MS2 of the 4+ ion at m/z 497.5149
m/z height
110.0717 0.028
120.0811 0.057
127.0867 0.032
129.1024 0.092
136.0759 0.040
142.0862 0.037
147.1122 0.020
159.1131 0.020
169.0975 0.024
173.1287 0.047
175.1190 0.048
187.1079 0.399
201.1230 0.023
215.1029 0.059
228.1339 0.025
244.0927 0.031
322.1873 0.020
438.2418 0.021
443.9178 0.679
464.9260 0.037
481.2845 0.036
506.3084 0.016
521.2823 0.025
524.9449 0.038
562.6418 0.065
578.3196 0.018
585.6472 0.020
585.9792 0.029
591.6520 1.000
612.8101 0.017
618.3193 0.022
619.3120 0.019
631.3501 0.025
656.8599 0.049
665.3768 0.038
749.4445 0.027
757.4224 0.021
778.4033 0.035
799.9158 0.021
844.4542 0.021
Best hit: DVSLQDPRDRFELLQR
Posterior probability: 85%
Modified residues: none
Elemental formula: C85H139N27O28
Theoretical neutral mass: 1986.0283 Da
Matched intensity: 79%
Taxon: Homo sapiens
Identified fragments:
- y1, 175.1190
- y7²⁺, 481.2845
- y10²⁺, 665.3768
- y10³⁺, 443.9178
- y12³⁺, 524.9449
- y13³⁺, 562.6418
- y14³⁺, 591.6520
- b2, 215.1029
- y10-NH3²⁺, 656.8599
- y12-NH3²⁺, 778.4033
- a2, 187.1079
- internal SL-CO, 173.1287
- internal SL, 201.1230
- internal QD, 244.0927
- immonium F, 120.0811

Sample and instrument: Sampled organism(s): Homo sapiens. Experimental condition: material: cultured breast cancer cells. The digestion used trypsin. For these spectra the fragmentation method was HCD.